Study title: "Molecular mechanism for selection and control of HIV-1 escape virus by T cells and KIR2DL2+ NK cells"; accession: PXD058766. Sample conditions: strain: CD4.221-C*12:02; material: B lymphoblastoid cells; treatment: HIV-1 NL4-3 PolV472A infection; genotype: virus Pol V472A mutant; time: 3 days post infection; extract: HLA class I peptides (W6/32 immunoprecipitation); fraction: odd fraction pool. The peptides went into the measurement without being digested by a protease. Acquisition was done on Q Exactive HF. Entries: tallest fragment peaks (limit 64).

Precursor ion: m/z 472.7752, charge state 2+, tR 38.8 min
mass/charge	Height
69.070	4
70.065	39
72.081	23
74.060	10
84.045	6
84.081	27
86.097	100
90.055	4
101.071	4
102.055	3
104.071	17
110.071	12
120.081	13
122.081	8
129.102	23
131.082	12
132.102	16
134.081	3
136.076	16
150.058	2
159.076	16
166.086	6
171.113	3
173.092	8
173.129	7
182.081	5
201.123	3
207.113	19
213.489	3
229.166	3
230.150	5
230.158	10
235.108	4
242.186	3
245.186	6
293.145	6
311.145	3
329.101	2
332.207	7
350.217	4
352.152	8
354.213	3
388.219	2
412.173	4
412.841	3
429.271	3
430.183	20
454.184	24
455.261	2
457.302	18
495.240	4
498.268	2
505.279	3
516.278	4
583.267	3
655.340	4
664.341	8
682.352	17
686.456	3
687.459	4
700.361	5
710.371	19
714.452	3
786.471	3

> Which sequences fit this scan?
SATKQPSIL - confident

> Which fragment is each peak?
132.10 (y1), 245.19 (y2), 429.27 (y4), 786.47 (y7), 159.08 (b2), 388.22 (b4), 516.28 (b5), 700.36 (b7), 498.27 (b5-H2O), 682.35 (b7-H2O), 131.08 (a2), 354.21 (KQP internal), 455.26 (TKQP internal), 70.07 (immonium P), 74.06 (immonium T), 84.05 (immonium Q-NH3), 84.08 (immonium K-NH3), 86.10 (immonium L/I), 101.07 (immonium Q)

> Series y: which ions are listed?
y1, y2, y4 and y7.

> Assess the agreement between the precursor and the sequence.
Calc. m/z 472.7742, error +2.1 ppm.

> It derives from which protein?
Ubiquitin carboxyl-terminal hydrolase 1 (USP1, O94782, Homo sapiens), residues 344 to 352.